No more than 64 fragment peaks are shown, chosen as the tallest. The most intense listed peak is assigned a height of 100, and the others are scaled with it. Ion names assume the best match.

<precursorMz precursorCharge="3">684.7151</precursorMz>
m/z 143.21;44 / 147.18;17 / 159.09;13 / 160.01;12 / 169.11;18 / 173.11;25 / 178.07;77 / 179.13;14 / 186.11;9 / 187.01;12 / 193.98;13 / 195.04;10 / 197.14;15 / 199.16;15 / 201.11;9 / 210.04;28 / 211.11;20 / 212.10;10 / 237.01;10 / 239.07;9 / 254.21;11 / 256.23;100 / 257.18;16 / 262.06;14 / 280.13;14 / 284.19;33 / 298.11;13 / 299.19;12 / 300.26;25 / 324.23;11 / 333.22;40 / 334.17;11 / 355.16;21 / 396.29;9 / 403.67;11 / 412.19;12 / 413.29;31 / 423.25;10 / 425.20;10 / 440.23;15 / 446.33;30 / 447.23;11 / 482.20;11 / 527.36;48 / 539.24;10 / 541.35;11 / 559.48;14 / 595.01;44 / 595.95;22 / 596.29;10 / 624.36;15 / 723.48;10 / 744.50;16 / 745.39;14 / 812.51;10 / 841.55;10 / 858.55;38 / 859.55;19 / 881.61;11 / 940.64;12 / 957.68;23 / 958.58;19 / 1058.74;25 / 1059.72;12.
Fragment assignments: 147.18: y1 +K | 333.22: y3 +GE | 446.33: y4 +I | 559.48: y5 +I | 744.50: y7 +GQ | 858.55: y8 +N | 957.68: y9 +V | 1058.74: y10 +T | 284.19: b2 +[Carbamidomethyl]-LI | 527.36: b4 +QD | 624.36: b5 +P | 723.48: b6 +V | 881.61: b8 +TG | 541.35: y5-H2O | 841.55: y8-NH3 | 143.21: a1 | 256.23: a2 | 447.23: y4 isotope | 859.55: y8 isotope | 1059.72: y10 isotope
Top hit: [Carbamidomethyl]-LIQDPVTGLTVNGQIIGEK (fair, 75%)
Precursor neutral mass: 2051.123 Da

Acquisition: The peptides result from digestion with trypsin. Fragmentation was done with HCD. Fragment m/z values are accurate only to about 0.5.